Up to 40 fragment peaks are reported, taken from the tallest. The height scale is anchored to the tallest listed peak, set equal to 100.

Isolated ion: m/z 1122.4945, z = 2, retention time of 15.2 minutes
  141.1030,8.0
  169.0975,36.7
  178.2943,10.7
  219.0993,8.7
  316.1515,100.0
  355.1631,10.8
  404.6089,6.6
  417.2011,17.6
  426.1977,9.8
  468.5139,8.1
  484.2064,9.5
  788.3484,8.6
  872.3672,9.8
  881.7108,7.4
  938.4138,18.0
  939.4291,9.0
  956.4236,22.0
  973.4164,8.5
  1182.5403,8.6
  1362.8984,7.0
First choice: EGKEAGSEPAPEQESTEATPAE
Reliability: strong
Also possible: none in contention
Modified residues: none
Calculated monoisotopic mass: 2242.9713 Da
Explained intensity: 67%
Bond coverage: 5 of 21
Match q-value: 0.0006
Source protein: Pre-mRNA 3'-end-processing factor FIP1 (FIP1L1, Q6UN15)
Observed mass: 2242.974 Da
Residues the ladder does not order: E1-E8, P9-E12, Q13-A18, A21-E22
Explained peaks:
  141.1030 internal-PA-CO
  169.0975 internal-PA
  219.0993 y2
  316.1515 y3
  355.1631 internal-PEQ
  417.2011 y4
  426.1977 b4-H2O
  484.2064 internal-PEQE
  788.3484 b8
  1182.5403 b12

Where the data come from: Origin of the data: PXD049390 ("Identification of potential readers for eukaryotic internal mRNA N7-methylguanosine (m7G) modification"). The sample was prepared from Homo sapiens. Sample details: strain: HepG2; material: cell lysate; extract: biotinylated RNA probe streptavidin pull-down; fraction: gel band 04. The peptides come from proteins digested with trypsin. For these measurements the instrument was Orbitrap Fusion Lumos.